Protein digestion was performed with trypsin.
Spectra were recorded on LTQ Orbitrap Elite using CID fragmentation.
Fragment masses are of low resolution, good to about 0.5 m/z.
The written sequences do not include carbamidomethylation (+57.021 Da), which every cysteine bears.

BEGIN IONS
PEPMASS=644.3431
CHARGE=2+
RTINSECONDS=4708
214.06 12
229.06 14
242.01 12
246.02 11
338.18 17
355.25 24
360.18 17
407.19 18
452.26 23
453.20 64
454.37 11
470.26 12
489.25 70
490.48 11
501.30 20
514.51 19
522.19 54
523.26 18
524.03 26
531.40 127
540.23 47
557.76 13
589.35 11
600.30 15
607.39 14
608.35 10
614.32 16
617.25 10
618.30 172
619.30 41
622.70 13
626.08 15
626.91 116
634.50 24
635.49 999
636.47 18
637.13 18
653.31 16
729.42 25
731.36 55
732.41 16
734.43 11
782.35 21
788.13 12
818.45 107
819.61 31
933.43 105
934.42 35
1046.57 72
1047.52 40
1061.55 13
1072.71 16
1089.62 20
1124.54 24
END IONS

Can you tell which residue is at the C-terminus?
Lysine (K).

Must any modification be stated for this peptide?
None.

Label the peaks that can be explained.
635.49 -> precursor-18^2+ | 618.30 -> y5 | 818.45 -> y7 | 933.43 -> y8 | 1046.57 -> y9 | 489.25 -> y4 | 453.20 -> b4-17 | 731.36 -> y6 | 540.23 -> b5-17 | 619.30 -> y5 isotope | 1047.52 -> y9 isotope | 934.42 -> y8 isotope | 819.61 -> y7 isotope | 524.03 -> y9^2+ | 1124.54 -> b10-17 | 355.25 -> b3 | 452.26 -> b4-18 | 782.35 -> b7-17 | 732.41 -> y6 isotope | 454.37 -> b4-17 isotope

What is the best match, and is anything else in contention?
#1 QLLDSIEENVK (prob. 0.99)

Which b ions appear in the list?
b3.

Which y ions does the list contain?
y4, y5, y6, y7, y8 and y9.

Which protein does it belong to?
Isoleucine--tRNA ligase (ileS, A0A7V9Z528), residues 842 to 852.

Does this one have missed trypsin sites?
Missed cleavages: none.